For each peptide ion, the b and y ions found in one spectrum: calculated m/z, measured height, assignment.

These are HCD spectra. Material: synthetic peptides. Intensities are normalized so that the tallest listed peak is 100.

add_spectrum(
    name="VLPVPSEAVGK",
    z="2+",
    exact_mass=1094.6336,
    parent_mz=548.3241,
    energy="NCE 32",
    peak_list={
    204.134: (2, "y2"),
    213.160: (14, "b2"),
    303.203: (2, "y3"),
    310.213: (3, "b3"),
    344.187: (23, "y7 2+"),
    374.240: (3, "y4"),
    393.721: (1, "y8 2+"),
    442.248: (14, "y9 2+"),
    498.790: (2, "y10 2+"),
    503.282: (1, "y5"),
    590.314: (2, "y6"),
    687.367: (100, "y7"),
    786.436: (4, "y8"),
    883.488: (30, "y9")
}
)

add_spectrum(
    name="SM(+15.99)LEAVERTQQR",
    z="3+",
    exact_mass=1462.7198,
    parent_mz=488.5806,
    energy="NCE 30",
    peak_list={
    175.119: (4, "y1"),
    235.075: (14, "b2"),
    344.696: (4, "y5 2+"),
    348.159: (2, "b3"),
    409.217: (3, "y6 2+"),
    458.752: (4, "y7 2+"),
    494.270: (20, "y8 2+"),
    532.284: (2, "y4"),
    558.791: (38, "y9 2+"),
    615.333: (100, "y10 2+"),
    688.851: (2, "y11 2+")
}
)

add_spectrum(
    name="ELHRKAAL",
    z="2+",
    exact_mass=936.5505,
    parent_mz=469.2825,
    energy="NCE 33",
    peak_list={
    132.102: (20, "y1"),
    203.139: (26, "y2"),
    348.219: (100, "y6 2+"),
    368.217: (34, "b6 2+"),
    403.735: (80, "b7 2+"),
    404.761: (42, "y7 2+"),
    558.372: (40, "y5"),
    664.389: (12, "b5"),
    695.431: (60, "y6"),
    735.426: (12, "b6")
}
)

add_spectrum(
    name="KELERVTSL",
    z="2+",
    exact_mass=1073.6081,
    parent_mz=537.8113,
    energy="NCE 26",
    peak_list={
    132.102: (4, "y1"),
    219.134: (14, "y2"),
    258.145: (7, "b2"),
    320.182: (3, "y3"),
    371.229: (4, "b3"),
    428.748: (16, "b7 2+"),
    472.264: (21, "b8 2+"),
    575.351: (6, "y5"),
    704.394: (13, "y6"),
    755.441: (4, "b6"),
    817.478: (69, "y7"),
    856.489: (7, "b7"),
    946.520: (100, "y8")
}
)

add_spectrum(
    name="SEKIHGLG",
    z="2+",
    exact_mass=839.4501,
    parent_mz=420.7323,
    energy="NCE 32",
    peak_list={
    189.123: (25, "y2"),
    217.082: (51, "b2"),
    246.145: (8, "y3"),
    298.164: (17, "b5 2+"),
    326.674: (40, "b6 2+"),
    345.177: (8, "b3"),
    377.216: (8, "y7 2+"),
    383.204: (100, "y4"),
    458.261: (17, "b4"),
    496.288: (29, "y5"),
    595.320: (20, "b5"),
    624.383: (71, "y6"),
    652.341: (48, "b6"),
    753.425: (12, "y7")
}
)

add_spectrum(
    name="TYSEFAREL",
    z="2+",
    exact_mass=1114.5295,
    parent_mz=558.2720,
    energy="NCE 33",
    peak_list={
    132.102: (2, "y1"),
    265.118: (12, "b2"),
    352.150: (2, "b3"),
    417.246: (3, "y3"),
    488.283: (9, "y4"),
    635.351: (25, "y5"),
    764.394: (15, "y6"),
    851.426: (100, "y7"),
    855.400: (1, "b7"),
    1014.489: (5, "y8")
}
)

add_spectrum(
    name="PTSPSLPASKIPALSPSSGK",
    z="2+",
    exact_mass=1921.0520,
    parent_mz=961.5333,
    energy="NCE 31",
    peak_list={
    199.108: (4, "b2"),
    204.134: (3, "y2"),
    286.140: (9, "b3"),
    291.166: (9, "y3"),
    378.198: (2, "y4"),
    470.225: (7, "b5"),
    475.251: (47, "y5"),
    562.283: (25, "y6"),
    583.309: (14, "b6"),
    670.383: (15, "y14 2+"),
    675.367: (9, "y7"),
    726.925: (5, "y15 2+"),
    746.404: (2, "y8"),
    818.967: (35, "y17 2+"),
    843.457: (97, "y9"),
    862.483: (19, "y18 2+"),
    913.007: (3, "y19 2+"),
    956.541: (15, "y10"),
    966.525: (7, "b10"),
    1079.609: (15, "b11"),
    1084.636: (6, "y11"),
    1171.668: (9, "y12"),
    1242.705: (3, "y13"),
    1339.758: (100, "y14"),
    1360.783: (3, "b14"),
    1447.816: (6, "b15"),
    1636.927: (7, "y17")
}
)

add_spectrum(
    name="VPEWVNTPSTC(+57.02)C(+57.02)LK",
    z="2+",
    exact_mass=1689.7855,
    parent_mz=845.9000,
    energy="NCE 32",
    peak_list={
    147.113: (6, "y1"),
    197.128: (18, "b2"),
    260.197: (4, "y2"),
    326.171: (27, "b3"),
    420.228: (10, "y3"),
    433.199: (2, "y7 2+"),
    512.250: (40, "b4"),
    580.258: (12, "y4"),
    611.319: (10, "b5"),
    681.306: (9, "y5"),
    683.318: (2, "y11 2+"),
    725.362: (5, "b6"),
    768.338: (6, "y6"),
    796.366: (19, "y13 2+"),
    826.409: (5, "b7"),
    865.391: (100, "y7"),
    966.438: (28, "y8"),
    1080.481: (65, "y9"),
    1179.550: (39, "y10"),
    1365.629: (19, "y11"),
    1494.672: (11, "y12"),
    1591.724: (2, "y13")
}
)